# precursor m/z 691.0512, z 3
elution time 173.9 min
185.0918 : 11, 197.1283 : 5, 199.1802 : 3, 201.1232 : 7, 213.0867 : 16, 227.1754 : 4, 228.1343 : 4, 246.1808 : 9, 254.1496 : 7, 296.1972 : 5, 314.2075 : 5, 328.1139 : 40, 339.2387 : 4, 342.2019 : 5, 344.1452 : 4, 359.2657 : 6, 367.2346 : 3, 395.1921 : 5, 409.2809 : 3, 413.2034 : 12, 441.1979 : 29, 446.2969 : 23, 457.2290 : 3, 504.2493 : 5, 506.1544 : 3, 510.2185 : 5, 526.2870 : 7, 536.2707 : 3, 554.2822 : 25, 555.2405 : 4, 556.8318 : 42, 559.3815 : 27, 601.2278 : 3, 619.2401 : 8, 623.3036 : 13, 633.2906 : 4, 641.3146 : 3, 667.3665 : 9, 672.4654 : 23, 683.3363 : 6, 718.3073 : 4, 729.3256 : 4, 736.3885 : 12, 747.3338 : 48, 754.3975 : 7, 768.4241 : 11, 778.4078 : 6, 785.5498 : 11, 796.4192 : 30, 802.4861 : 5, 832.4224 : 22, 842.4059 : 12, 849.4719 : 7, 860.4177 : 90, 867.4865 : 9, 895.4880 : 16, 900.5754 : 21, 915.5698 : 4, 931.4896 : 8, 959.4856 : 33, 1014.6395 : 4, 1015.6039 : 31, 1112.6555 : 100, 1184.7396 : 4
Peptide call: KIM(+15.99)DEGGLVPDDLIISLVK
How sure: very strong, 99%
Alternatives: none
Modified residues: oxidation on M3
Formula: C92H159N21O30S
Theoretical neutral mass: 2070.1282 Da
Share of listed intensity explained: 83%
Fragment assignments: [(185.0918, "int(PD-CO)"), (197.1283, "int(VP)"), (199.1802, "int(LI-CO)"), (201.1232, "int(IS)"), (213.0867, "int(PD)"), (227.1754, "int(LI)"), (228.1343, "int(GGL)"), (246.1808, "y2+"), (296.1972, "int(IIS-H2O)"), (314.2075, "int(IIS)"), (328.1139, "int(PDD)"), (342.2019, "int(DLI)"), (344.1452, "int(DDL)"), (359.2657, "y3+"), (367.2346, "int(GLVP)"), (441.1979, "int(PDDL)"), (446.2969, "y4+"), (457.2290, "int(DDLI)"), (504.2493, "b4+"), (554.2822, "int(PDDLI)"), (556.8318, "y10++"), (559.3815, "y5+"), (633.2906, "b5+"), (667.3665, "int(PDDLII)"), (672.4654, "y6+"), (683.3363, "b7-CH4SO+"), (729.3256, "b7-H2O+"), (747.3338, "b7+"), (785.5498, "y7+"), (796.4192, "b8-CH4SO+"), (832.4224, "a8+"), (842.4059, "b8-H2O+"), (860.4177, "b8+"), (895.4880, "b9-CH4SO+"), (900.5754, "y8+"), (931.4896, "a9+"), (959.4856, "b9+"), (1015.6039, "y9+"), (1112.6555, "y10+")]

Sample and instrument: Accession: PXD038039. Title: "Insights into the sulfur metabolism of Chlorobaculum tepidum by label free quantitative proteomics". organism=Chlorobaculum tepidum TLS. Experimental condition: material: whole cell lysate; time: 20 hours post incubation. The digest was prepared with trypsin. Spectra were acquired by HCD fragmentation.